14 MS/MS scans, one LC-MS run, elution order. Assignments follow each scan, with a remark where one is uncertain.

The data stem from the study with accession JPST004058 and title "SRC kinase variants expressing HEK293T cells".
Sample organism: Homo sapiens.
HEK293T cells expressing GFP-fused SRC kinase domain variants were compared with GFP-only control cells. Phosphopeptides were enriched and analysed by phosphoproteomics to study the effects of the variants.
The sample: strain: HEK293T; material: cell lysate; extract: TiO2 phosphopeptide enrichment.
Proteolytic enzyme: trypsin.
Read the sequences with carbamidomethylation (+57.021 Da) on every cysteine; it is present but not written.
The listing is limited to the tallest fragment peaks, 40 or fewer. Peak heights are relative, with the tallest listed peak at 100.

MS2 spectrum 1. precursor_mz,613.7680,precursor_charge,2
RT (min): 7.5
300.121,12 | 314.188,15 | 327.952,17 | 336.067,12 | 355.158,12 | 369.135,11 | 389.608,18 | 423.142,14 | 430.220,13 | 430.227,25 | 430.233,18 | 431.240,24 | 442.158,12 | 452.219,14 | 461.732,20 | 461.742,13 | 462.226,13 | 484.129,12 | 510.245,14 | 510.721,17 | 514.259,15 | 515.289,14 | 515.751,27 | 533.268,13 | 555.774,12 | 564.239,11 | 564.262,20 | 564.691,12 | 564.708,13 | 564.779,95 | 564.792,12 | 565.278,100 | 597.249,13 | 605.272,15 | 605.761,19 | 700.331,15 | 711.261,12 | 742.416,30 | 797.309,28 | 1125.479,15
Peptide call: TSES(ph)PSKPGEK
ID confidence: 60%
Also possible: TS(ph)ESPSKPGEK - 25%; something else - 15%
Observed mass: 1225.521 Da
Marked peaks (first sequence): 300.121 is b3-H2O, 430.227 is y4, 510.721 is y9-H2O^2, 514.259 is y10-H3PO4^2, 564.779 is precursor-H3PO4^2, 565.278 is precursor-H3PO4^2 13C, 742.416 is y7, 797.309 is b7, 1125.479 is y10

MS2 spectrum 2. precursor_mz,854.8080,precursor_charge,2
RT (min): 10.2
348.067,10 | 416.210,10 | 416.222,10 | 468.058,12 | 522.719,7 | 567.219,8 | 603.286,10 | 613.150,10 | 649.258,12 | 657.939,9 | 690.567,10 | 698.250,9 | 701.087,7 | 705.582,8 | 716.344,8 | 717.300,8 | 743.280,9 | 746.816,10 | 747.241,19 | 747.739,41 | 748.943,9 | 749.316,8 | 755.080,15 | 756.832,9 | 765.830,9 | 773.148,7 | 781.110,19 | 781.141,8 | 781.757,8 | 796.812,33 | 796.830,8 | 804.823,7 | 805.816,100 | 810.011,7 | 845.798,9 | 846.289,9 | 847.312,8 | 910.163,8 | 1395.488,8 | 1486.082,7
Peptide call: SKPSS(ph)S(ph)EEDEGPGDK
ID confidence: 45%
Also possible: SKPS(ph)SS(ph)EEDEGPGDK - 35%; SKPS(ph)S(ph)SEEDEGPGDK - 5%
Observed mass: 1707.601 Da
Marked peaks (first sequence): 416.210 is y4, 522.719 is y10-H3PO4^2, 567.219 is b5, 698.250 is y13-H3PO4^2, 717.300 is y7, 747.241 is y13^2, 781.757 is b14^2, 805.816 is precursor-H3PO4^2, 845.798 is precursor-H2O^2, 846.289 is precursor-NH3^2, 1395.488 is y13-H3PO4

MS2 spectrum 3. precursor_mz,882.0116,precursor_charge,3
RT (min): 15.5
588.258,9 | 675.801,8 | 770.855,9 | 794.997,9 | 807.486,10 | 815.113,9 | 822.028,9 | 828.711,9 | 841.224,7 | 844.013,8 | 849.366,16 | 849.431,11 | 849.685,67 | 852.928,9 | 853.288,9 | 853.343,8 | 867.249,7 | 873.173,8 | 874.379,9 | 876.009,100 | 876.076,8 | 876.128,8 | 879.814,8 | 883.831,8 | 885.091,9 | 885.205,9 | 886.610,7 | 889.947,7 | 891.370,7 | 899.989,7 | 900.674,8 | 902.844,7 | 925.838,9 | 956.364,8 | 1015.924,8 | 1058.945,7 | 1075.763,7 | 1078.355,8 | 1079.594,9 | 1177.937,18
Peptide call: EGEAAGGDHETESTS(ph)DKETDIDDR
ID confidence: 25%
Also possible: EGEAAGGDHETESTSDKET(ph)DIDDR - 20%; EGEAAGGDHETES(ph)TSDKETDIDDR - 10%; something else - 45%
Observed mass: 2643.013 Da
Marked peaks (first sequence): 588.258 is y10-H3PO4^2, 849.366 is precursor-H3PO4^3, 876.009 is precursor-H2O^3, 1177.937 is b22^2

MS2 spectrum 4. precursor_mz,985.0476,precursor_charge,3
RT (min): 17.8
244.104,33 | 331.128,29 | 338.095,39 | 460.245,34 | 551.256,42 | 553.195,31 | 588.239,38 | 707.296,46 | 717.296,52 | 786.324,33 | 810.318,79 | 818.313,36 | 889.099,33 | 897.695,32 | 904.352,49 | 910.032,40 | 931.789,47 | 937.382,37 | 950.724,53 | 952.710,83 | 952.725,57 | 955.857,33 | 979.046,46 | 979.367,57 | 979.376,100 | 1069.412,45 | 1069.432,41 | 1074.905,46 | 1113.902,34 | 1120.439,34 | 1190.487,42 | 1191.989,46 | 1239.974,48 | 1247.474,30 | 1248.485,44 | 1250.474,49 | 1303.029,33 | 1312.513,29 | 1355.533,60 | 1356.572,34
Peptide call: DQSEQETSDADQHVTSNASDSESSY(ph)R
ID confidence: 45%
Also possible: something else - 55%
Observed mass: 2952.121 Da
Marked peaks: 331.128 is b3, 810.318 is y14^2, 818.313 is b7, 979.046 is precursor-H2O^3, 979.367 is precursor-NH3^3, 979.376 is precursor-H2O^3 13C, 1247.474 is y22^2, 1355.533 is y24^2

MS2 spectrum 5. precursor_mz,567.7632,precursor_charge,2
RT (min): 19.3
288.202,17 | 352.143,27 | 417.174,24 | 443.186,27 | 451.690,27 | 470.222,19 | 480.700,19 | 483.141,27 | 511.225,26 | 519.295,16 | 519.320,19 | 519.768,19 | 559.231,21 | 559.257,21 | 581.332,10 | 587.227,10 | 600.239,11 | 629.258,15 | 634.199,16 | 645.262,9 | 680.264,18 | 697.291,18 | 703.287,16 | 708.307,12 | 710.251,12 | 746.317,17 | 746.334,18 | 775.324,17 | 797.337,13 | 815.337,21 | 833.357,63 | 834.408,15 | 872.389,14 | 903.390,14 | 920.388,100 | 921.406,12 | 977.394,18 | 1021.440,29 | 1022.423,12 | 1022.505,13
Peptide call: LTSSTY(ph)NLR
ID confidence: 98%
Theoretical neutral mass: 1133.5118 Da; Cleavages seen: 5 of 8; Observed mass: 1133.512 Da
Marked peaks: 288.202 is y2, 417.174 is y6^2, 451.690 is y7-H2O^2, 511.225 is y8^2, 559.257 is precursor-NH3^2, 746.317 is y5, 815.337 is y6-H2O, 833.357 is y6, 920.388 is y7, 1021.440 is y8

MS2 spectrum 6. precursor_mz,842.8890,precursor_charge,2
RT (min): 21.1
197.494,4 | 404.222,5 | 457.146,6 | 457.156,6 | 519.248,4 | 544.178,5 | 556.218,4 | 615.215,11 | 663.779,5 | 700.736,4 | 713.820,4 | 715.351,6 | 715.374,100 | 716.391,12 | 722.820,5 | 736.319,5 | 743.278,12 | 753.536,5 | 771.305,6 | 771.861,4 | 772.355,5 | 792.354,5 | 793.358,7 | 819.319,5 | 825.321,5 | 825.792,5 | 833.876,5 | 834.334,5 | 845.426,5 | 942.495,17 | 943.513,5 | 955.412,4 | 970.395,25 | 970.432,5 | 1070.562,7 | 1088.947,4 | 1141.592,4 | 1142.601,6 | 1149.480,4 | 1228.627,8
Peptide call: AAAY(ph)SAQVQPVDGATR
ID confidence: 99%
Theoretical neutral mass: 1683.7618 Da; Cleavages seen: 9 of 15; Observed mass: 1683.763 Da
Marked peaks: 404.222 is y4, 457.146 is b4, 519.248 is y5, 544.178 is b5, 615.215 is b6, 715.374 is y7, 736.319 is y13^2, 743.278 is b7, 771.861 is y14^2, 825.321 is b8-NH3, 833.876 is precursor-H2O^2, 942.495 is y9, 970.395 is b9, 1070.562 is y10, 1141.592 is y11, 1142.601 is y11 13C, 1149.480 is b11-NH3, 1228.627 is y12

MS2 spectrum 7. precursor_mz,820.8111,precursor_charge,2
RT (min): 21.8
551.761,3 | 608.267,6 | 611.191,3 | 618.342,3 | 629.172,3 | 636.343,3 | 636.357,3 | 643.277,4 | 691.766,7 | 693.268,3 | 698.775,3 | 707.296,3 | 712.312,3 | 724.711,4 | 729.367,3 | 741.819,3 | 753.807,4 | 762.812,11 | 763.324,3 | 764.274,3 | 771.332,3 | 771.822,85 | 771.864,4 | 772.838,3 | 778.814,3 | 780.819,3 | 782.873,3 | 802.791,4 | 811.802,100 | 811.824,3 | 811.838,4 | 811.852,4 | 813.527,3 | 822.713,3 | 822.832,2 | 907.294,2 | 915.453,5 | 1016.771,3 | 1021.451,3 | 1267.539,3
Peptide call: EES(ph)DGEYDEFGRK
ID confidence: 90%
Theoretical neutral mass: 1639.6039 Da; Cleavages seen: 3 of 12; Observed mass: 1639.608 Da
Marked peaks: 608.267 is y10^2, 618.342 is y5-H2O, 636.343 is y5, 691.766 is y11^2, 698.775 is b12-H3PO4^2, 707.296 is y12-H3PO4^2, 771.822 is precursor-H3PO4^2, 811.802 is precursor-H2O^2, 907.294 is b8-H3PO4

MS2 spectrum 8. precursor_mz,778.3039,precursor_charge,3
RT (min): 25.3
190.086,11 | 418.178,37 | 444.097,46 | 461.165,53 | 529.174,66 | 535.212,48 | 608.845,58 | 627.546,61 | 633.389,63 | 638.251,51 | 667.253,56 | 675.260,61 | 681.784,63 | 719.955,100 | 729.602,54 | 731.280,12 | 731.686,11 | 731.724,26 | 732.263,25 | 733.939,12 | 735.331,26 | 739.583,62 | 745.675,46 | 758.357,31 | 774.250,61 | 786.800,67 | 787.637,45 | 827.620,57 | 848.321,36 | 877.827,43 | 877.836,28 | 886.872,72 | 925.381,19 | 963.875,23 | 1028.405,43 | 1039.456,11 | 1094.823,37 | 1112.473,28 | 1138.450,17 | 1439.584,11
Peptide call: YNEATGVCPDGDECPY(ph)LHR
ID confidence: 90%
Theoretical neutral mass: 2331.8926 Da; Cleavages seen: 5 of 18; Observed mass: 2331.890 Da
Marked peaks: 461.165 is b4-NH3, 735.331 is b7, 877.836 is y14^2, 925.381 is y6, 963.875 is y16^2, 1028.405 is y17^2

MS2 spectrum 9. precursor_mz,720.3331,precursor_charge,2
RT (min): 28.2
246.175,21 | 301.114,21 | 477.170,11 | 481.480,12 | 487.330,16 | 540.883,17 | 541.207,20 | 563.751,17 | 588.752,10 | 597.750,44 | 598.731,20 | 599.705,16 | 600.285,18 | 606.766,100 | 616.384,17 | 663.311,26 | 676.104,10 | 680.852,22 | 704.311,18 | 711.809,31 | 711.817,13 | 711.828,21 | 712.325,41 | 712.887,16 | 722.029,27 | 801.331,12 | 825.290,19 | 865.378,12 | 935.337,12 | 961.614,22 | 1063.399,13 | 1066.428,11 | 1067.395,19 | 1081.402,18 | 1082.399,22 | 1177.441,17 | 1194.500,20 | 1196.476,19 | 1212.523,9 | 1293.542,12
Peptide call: NISHY(ph)EEQLVK
ID confidence: 85%
Also possible: something else - 15%
Theoretical neutral mass: 1438.6494 Da; Cleavages seen: 6 of 10; Observed mass: 1438.652 Da
Marked peaks: 477.170 is b7^2, 487.330 is y4, 541.207 is b8^2, 597.750 is b9^2, 606.766 is y9^2, 663.311 is y10^2, 711.817 is precursor-NH3^2, 935.337 is b7-H2O, 1063.399 is b8-H2O, 1081.402 is b8, 1082.399 is b8 13C, 1177.441 is b9-NH3, 1194.500 is b9, 1212.523 is y9, 1293.542 is b10

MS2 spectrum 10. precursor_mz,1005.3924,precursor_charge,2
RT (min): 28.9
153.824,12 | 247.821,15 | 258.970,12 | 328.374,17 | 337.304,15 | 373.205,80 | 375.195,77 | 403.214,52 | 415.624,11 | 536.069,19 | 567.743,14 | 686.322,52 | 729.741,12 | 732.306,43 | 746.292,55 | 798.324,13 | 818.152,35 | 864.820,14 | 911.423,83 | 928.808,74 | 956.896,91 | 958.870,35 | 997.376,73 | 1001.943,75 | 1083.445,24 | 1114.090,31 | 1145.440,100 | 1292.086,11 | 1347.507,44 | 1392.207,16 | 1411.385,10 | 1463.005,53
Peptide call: SLNSSSSS(ph)PPSS(ph)PTMMPR
ID confidence: 15%
Also possible: S(ph)LNSSSSSPPSS(ph)PTMMPR - 10%; SLNSSSS(ph)SPPSS(ph)PTMMPR - 10%; something else - 65%
Observed mass: 2008.770 Da
Marked peaks (first sequence): 403.214 is y3, 732.306 is b8-H3PO4, 1083.445 is y9, 1347.507 is y11

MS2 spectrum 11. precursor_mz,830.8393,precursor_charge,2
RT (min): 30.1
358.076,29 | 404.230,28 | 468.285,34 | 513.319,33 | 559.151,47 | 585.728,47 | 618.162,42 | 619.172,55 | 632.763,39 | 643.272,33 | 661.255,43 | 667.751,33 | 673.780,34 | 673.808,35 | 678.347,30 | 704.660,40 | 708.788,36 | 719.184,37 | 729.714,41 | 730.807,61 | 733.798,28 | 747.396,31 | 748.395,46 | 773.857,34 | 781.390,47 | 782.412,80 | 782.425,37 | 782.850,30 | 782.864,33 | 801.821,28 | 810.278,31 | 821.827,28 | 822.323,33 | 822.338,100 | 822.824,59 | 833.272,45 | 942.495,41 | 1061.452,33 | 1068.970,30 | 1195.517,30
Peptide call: NSNY(ph)CLPSYTAYK
ID confidence: 60%
Also possible: something else - 40%
Observed mass: 1659.664 Da
Marked peaks: 559.151 is b4, 719.184 is b5, 821.827 is precursor-H2O^2, 822.323 is precursor-NH3^2, 822.824 is precursor-NH3^2 13C, 942.495 is y8

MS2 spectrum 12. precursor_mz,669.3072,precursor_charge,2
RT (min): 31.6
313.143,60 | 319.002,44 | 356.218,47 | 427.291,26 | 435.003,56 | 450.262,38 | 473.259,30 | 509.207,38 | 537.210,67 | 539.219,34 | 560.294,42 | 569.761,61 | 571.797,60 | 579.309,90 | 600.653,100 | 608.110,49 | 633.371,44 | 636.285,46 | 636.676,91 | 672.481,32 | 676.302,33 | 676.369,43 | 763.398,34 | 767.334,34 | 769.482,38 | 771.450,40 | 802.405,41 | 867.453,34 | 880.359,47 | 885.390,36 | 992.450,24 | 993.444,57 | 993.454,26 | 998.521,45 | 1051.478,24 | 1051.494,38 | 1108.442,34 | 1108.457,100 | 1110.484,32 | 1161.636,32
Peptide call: TKDIEDVFY(ph)K
ID confidence: 99%
Theoretical neutral mass: 1336.5952 Da; Cleavages seen: 5 of 9; Observed mass: 1336.600 Da
Marked peaks: 537.210 is y3, 636.285 is y4, 880.359 is y6, 993.444 is y7, 1108.457 is y8

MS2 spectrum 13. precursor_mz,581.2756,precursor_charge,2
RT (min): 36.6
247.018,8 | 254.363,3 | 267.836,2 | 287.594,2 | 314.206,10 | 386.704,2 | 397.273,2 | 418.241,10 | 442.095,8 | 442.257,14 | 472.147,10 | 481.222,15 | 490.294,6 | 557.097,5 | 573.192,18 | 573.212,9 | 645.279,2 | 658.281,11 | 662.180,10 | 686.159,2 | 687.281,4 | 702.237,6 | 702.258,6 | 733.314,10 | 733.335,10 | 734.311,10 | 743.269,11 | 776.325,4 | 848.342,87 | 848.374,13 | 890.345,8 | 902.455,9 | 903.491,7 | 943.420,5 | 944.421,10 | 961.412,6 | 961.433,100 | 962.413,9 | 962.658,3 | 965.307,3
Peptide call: SIIDY(ph)TLEK
ID confidence: 99%
Theoretical neutral mass: 1160.5366 Da; Cleavages seen: 4 of 8; Observed mass: 1160.537 Da
Marked peaks: 314.206 is b3, 472.147 is internal IDY(ph), 481.222 is y7^2, 490.294 is y4, 733.314 is y5, 848.342 is y6, 943.420 is y7-H2O, 961.433 is y7

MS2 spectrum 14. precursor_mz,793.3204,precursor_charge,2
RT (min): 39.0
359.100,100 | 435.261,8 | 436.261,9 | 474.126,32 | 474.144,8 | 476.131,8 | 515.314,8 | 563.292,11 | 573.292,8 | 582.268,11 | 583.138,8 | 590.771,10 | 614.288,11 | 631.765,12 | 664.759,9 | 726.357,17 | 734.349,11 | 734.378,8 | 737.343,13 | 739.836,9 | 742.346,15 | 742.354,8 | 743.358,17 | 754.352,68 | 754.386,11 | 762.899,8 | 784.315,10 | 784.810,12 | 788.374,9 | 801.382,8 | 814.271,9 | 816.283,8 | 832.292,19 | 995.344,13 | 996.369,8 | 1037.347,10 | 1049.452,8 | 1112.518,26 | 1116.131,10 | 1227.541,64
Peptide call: DAGHPLYPFNDPY(ph)
ID confidence: 90%
Theoretical neutral mass: 1584.6286 Da; Cleavages seen: 4 of 12; Observed mass: 1584.626 Da
Marked peaks: 359.100 is y2, 474.126 is y3, 726.357 is a7, 754.352 is b7, 784.315 is precursor-H2O^2, 784.810 is precursor-NH3^2, 814.271 is y6-H2O, 832.292 is y6, 995.344 is y7, 1112.518 is b10, 1227.541 is b11